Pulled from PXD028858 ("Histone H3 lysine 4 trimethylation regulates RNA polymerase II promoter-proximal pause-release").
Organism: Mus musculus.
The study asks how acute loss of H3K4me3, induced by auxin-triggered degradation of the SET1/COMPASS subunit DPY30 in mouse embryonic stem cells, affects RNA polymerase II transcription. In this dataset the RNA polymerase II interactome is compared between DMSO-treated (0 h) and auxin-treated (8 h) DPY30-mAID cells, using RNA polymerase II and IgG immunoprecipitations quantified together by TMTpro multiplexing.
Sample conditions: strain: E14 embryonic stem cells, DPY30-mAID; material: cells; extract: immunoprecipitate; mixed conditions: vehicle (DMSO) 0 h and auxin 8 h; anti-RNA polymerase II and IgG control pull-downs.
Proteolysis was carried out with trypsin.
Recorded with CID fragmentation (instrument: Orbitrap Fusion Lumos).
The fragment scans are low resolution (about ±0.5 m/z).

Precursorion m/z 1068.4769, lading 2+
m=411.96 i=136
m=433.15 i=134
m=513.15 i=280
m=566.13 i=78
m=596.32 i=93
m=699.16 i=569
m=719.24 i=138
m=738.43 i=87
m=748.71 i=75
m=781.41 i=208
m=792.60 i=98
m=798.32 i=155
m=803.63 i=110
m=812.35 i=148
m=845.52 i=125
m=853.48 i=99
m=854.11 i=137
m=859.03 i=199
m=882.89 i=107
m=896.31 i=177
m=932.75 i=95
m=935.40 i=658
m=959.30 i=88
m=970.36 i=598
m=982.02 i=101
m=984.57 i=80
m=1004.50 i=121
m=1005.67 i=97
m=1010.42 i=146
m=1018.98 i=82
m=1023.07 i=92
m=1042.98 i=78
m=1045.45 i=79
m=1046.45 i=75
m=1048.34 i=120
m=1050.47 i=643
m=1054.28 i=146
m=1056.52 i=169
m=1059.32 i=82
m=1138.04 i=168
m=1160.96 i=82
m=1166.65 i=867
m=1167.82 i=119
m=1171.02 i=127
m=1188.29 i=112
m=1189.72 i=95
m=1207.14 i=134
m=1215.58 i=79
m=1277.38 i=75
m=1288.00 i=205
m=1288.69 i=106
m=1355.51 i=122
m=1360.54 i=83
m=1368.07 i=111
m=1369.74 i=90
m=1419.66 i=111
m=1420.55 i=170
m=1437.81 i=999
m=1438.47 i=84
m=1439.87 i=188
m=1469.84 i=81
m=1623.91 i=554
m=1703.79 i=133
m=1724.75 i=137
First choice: (+304.21)-QYANDNGVDGVWTYDD
Match confidence: very strong
Modified residues: a TMTpro tag on the N-terminus | Explained intensity: 55% | Bonds covered: 10 of 15 | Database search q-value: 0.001 | Protein: Immunoglobulin G-binding protein G (spg, P06654) | Protein positions: 328-343 | Protein's organism: Streptococcus sp. | Measured neutral mass: 2134.939 Da | Order not fixed by the main ion series: A3-N4, G7-V8, D9-G10, Y14-D16
Matched peaks: 411.96 -> y3, 513.15 -> y4, 699.16 -> y5, 798.32 -> y6, 970.36 -> y8, 1355.51 -> y12, 1703.79 -> y15, 433.15 -> b1, 596.32 -> b2, 781.41 -> b4, 896.31 -> b5, 1010.42 -> b6, 1166.65 -> b8, 1437.81 -> b11, 1623.91 -> b12, 1724.75 -> b13, 1050.47 -> b7-NH3, 1419.66 -> b11-H2O, 1420.55 -> b11-NH3, 1059.32 -> prec-H2O++, 1167.82 -> b8 iso1